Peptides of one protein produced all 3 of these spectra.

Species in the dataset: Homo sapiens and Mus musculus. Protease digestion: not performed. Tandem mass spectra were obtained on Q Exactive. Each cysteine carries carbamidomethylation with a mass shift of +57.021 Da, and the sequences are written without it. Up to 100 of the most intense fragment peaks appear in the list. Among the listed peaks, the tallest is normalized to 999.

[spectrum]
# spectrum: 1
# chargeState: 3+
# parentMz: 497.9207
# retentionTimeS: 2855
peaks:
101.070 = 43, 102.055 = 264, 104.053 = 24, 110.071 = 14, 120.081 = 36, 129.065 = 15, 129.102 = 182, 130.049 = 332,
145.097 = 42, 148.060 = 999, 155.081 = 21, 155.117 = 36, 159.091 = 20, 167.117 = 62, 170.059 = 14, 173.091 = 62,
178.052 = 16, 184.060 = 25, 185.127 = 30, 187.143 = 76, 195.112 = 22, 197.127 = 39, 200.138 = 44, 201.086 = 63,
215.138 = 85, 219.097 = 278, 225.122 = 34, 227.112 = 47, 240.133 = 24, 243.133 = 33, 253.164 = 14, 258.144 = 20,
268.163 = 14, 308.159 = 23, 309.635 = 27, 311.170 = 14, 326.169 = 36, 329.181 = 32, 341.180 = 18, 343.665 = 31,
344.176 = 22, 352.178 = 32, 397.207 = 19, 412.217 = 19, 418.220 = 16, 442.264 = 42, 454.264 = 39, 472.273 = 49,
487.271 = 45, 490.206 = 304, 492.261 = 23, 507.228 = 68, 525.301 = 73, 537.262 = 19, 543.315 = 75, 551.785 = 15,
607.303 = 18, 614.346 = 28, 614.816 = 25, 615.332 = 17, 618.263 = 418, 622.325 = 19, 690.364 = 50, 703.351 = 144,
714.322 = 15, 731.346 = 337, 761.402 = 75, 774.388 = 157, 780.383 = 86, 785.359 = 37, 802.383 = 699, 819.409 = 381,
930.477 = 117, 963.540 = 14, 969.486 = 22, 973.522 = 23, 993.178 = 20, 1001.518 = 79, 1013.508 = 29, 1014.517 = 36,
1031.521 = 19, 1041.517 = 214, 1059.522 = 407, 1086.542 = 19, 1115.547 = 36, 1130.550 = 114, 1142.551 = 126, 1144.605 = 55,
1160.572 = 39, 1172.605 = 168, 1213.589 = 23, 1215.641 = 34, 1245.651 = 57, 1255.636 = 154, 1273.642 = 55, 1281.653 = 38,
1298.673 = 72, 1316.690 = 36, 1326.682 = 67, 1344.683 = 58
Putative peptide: SRMDQLAKELTAE 0.99
Peak assignments:
ion	m/z
Imm-Q	101.070
Imm-E	102.055
Imm-M	104.053
y_1-H2O	130.049
int(TA-CO)	145.097
y_1	148.060
int(TA-H2O)	155.081
int(TA)	173.091
int(LA)	185.127
int(LT-CO)	187.143
int(LT-H2O)	197.127
int(AK)	200.138
y_2-H2O	201.086
int(LT)	215.138
y_2	219.097
int(EL-H2O)	225.122
b_2-NH3	227.112
int(KE-H2O)	240.133
int(EL)	243.133
int(KE)	258.144
b_5^2	309.635
int(AKE-H2O)	311.170
int(ELT-H2O)	326.169
int(AKE)	329.181
int(ELT)	344.176
int(LAKE)	442.264
int(KELT)	472.273
b_4	490.206
b_5	618.263
y_6	690.364
a_6	703.351
b_6-NH3	714.322
b_6	731.346
y_7	761.402
a_7	774.388
b_7-NH3	785.359
b_7	802.383
b_8	930.477
a_9	1031.521
b_9-H2O	1041.517
b_9	1059.522
a_10	1144.605
b_10	1172.605
a_11	1245.651
b_11-H2O	1255.636
b_11	1273.642
a_12	1316.690
b_12-H2O	1326.682
b_12	1344.683

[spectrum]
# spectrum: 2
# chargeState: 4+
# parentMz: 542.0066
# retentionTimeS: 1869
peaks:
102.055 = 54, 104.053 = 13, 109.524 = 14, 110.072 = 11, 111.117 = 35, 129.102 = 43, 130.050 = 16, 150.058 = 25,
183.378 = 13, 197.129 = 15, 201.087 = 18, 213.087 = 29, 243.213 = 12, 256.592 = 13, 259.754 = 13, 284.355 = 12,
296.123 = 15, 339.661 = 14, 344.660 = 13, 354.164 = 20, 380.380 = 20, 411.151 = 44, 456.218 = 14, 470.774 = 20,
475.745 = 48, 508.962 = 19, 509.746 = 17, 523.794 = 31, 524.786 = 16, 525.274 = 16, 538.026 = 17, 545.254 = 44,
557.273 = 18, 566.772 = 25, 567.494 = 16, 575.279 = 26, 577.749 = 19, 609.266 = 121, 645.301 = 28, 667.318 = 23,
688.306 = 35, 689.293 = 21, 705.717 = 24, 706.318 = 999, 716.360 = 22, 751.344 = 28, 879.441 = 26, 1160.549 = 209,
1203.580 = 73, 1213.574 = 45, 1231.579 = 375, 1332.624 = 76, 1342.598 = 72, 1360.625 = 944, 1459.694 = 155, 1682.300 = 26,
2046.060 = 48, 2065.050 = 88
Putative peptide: [-17.0265]-QSPDAKHRDAAAEVPSRDTM 0.99
Peak assignments:
ion	m/z
Imm-E	102.055
Imm-M	104.053
Imm-H	110.072
y_1	150.058
int(VP)	197.129
int(AE)	201.087
int(PD)	213.087
b_3	296.123
y_6-H2O^2	344.660
b_4	411.151
int(PSRD)	456.218
b_10^2	545.254
int(PSRDT)	557.273
y_5	609.266
y_6-H2O	688.306
y_6-NH3	689.293
y_6	706.318
b_11	1160.549
a_12	1203.580
b_12-H2O	1213.574
b_12	1231.579
a_13	1332.624
b_13	1360.625
b_14	1459.694

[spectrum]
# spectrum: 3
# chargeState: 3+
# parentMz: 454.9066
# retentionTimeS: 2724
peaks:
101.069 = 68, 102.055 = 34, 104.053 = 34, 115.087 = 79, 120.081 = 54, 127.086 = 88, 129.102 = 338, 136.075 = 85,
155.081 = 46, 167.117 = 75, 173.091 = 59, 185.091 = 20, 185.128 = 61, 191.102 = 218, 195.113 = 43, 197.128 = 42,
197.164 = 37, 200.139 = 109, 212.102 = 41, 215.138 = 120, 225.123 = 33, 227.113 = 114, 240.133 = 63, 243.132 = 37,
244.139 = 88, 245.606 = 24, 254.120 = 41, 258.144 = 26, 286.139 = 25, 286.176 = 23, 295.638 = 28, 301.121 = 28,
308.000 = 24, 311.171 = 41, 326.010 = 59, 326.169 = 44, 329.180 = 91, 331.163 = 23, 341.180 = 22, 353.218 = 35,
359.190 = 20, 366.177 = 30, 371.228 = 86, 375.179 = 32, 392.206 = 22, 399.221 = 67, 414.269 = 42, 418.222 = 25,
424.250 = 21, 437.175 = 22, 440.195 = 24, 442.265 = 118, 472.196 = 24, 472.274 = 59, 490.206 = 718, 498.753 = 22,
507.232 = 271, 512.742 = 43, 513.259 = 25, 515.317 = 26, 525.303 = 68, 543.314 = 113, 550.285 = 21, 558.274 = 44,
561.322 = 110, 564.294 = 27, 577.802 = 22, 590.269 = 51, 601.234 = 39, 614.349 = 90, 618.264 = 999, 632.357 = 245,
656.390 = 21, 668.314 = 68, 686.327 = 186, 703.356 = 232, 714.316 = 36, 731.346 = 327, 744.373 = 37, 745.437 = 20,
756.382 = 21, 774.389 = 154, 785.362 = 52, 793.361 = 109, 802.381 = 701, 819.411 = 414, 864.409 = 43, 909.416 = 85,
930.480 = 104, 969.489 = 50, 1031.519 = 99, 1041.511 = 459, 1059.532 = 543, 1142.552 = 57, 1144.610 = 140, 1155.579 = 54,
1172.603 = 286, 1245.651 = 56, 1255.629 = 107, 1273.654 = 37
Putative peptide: SRMDQLAKELTA 0.99
Peak assignments:
ion	m/z
Imm-Q	101.069
Imm-E	102.055
Imm-M	104.053
y_2-H2O	173.091
int(LA)	185.128
y_2	191.102
int(LT-H2O)	197.128
int(AK)	200.139
int(LT)	215.138
int(EL-H2O)	225.123
b_2-NH3	227.113
int(KE-H2O)	240.133
int(EL)	243.132
b_2	244.139
b_4^2	245.606
int(KE)	258.144
y_3-H2O	286.176
b_5-NH3^2	301.121
int(AKE-H2O)	311.171
int(AKE)	329.180
int(KEL-H2O)	353.218
b_6^2	366.177
int(KEL)	371.228
b_3	375.179
int(LAKE)	442.265
b_4-H2O	472.196
int(KELT)	472.274
b_4	490.206
y_5-H2O	543.314
y_5	561.322
b_10-H2O^2	577.802
a_5	590.269
b_5-NH3	601.234
y_6-H2O	614.349
b_5	618.264
y_6	632.357
a_6	703.356
b_6-NH3	714.316
b_6	731.346
y_7	745.437
a_7	774.389
b_7-NH3	785.362
b_7	802.381
b_8	930.480
b_9-H2O	1041.511
a_10	1144.610
b_10-NH3	1155.579
b_10	1172.603
a_11	1245.651
b_11-H2O	1255.629
b_11	1273.654

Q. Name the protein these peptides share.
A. Chromogranin-A (Chga, P26339, Mus musculus).

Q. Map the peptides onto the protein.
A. QSPDAKHRDAAAEVPSRDTM (131-150), SRMDQLAKELTA (359-370), SRMDQLAKELTAE (359-371).

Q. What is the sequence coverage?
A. The covered part amounts to 33 of 463 residues (7%).